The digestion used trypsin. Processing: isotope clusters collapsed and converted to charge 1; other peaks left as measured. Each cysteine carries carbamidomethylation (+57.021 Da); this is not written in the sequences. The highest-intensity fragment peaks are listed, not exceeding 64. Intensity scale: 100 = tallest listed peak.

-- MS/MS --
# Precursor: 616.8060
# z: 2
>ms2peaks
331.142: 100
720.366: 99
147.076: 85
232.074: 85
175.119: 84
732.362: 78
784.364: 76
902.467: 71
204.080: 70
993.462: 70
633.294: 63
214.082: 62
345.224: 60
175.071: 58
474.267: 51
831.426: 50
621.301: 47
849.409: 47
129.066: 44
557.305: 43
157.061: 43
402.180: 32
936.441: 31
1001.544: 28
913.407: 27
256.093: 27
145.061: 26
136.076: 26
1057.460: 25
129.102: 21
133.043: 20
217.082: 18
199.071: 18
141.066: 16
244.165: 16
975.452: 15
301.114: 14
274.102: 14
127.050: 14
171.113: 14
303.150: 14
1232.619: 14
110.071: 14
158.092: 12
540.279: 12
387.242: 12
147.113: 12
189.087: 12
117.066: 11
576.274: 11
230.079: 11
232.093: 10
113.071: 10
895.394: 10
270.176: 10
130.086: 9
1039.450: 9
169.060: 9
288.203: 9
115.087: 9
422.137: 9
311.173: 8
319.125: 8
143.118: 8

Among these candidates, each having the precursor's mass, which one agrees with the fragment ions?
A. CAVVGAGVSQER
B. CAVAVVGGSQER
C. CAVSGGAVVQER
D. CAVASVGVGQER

B = CAVAVVGGSQER.

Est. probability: 99%
Marked peaks: 175.12 y1; 576.27 y5; 633.29 y6; 732.36 y7; 831.43 y8; 902.47 y9; 1001.54 y10; 232.07 b2; 331.14 b3; 402.18 b4; 158.09 y1-17; 133.04 a1; 204.08 a2; 303.15 a3